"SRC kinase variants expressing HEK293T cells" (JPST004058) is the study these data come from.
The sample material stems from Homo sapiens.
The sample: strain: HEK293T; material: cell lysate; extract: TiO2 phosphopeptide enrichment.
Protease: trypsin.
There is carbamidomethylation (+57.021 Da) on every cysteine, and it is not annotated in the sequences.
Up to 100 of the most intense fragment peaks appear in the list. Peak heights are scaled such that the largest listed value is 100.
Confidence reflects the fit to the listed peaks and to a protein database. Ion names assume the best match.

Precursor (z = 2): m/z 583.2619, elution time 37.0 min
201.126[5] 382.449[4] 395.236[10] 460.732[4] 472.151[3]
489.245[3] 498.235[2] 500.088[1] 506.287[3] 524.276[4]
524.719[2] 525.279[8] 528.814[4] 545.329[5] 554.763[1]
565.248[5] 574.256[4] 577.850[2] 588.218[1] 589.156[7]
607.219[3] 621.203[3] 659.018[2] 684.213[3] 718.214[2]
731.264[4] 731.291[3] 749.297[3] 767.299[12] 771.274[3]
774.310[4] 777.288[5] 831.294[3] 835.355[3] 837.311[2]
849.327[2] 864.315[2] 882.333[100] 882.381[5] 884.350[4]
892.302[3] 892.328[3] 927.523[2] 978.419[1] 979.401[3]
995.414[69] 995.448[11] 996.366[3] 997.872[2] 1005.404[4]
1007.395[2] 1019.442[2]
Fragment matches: 882.333: y6 | 995.414: y7 | 767.299: y5 | 395.236: y3 | 589.156: int. DY(ph)ET | 574.256: precursor-H2O 2+ | 524.276: y4 | 621.203: int. Y(ph)ETF | 472.151: int. IDY(ph) | 749.297: y5-H2O | 864.315: y6-H2O | 554.763: y8 2+
Candidate sequences: {"GLIDY(ph)ETFK": "very high, 99%"}
Molecular formula: C51H77N10O19P | Intensity explained: 63% | Backbone bonds with an ion: 6 of 8 | From protein: Desmoplakin (DSP, P15924) | Location: 2486-2494